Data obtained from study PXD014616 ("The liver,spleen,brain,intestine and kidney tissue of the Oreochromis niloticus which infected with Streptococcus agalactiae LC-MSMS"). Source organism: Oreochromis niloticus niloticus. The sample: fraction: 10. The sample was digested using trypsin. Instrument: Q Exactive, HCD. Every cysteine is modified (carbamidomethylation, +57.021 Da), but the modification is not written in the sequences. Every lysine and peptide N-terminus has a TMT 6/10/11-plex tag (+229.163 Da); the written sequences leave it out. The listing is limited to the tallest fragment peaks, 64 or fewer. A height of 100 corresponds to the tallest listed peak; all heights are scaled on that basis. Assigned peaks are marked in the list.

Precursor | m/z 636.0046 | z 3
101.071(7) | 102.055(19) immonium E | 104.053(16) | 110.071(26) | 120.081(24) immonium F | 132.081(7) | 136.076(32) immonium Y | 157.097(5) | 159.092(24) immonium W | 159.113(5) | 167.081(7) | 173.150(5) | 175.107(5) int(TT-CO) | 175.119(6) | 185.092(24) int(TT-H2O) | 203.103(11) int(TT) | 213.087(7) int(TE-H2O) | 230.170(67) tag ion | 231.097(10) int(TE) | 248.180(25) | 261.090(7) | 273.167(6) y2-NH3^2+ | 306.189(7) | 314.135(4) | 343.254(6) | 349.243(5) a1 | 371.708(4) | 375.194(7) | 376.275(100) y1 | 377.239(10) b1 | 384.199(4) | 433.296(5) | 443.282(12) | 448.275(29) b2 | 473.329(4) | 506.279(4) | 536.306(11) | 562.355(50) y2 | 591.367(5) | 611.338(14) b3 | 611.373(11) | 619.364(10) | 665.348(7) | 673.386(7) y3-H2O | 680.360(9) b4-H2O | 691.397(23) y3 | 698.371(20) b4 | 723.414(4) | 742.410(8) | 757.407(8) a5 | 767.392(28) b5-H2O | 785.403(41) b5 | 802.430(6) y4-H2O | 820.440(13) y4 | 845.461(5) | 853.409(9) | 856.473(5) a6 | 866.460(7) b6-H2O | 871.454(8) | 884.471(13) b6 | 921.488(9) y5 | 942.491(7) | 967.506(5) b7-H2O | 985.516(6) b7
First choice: FAYSSVTTEEWK, 0.99
Mods: only the fixed ones; Molecular formula: C83[13C]8H134N16[15N]2O26; Calculated mass: 1904.9926 Da; Matched intensity: 71%; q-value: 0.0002; Protein match: Leukotriene A(4) hydrolase (LTA4H, A0A669BD80); Species: Oreochromis niloticus; Neutral mass: 1904.992 Da; Residues whose order the peaks leave open: none